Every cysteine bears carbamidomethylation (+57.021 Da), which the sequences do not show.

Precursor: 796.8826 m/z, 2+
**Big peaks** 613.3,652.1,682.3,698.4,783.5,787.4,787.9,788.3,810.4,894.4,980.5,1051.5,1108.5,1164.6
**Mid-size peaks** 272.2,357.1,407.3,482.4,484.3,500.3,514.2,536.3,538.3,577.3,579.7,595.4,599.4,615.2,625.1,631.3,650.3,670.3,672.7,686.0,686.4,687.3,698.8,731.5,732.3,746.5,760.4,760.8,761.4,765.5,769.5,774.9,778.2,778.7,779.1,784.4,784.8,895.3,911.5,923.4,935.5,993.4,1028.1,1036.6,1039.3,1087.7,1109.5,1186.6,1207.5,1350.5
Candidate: LEGELAGIQGSMMEK, high
Chemical formula: C66H113N17O24S2
Share of listed intensity explained: 46%
Bond coverage: 9 of 14
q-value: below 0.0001
Protein: NAD(P)-binding domain-containing protein (AB1Y20_014937, A0AB34JZ81)
Peak labels:
272.2: a3
407.3: y3
538.3: y4
595.4: b6-H2O
613.3: b6
670.3: b7
682.3: y6
765.5: b8-H2O
783.5: b8
787.4: precursor-H2O^2
810.4: y7
894.4: b9-NH3
895.3: b9-NH3 isotope
911.5: b9
923.4: y8
980.5: y9
1051.5: y10
1164.6: y11
1186.6: b12
1350.5: y13

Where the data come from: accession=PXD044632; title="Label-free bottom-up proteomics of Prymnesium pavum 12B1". Sampled organism(s): Prymnesium parvum. Recorded for this sample: strain: 12B1; material: lyophilized cell pellet; extract: tryptic peptides (urea/SDS lysate). Proteolysis: trypsin. Fragment spectra were generated by CID and measured on Orbitrap Fusion. MS2 resolution: low (0.5 m/z tolerance).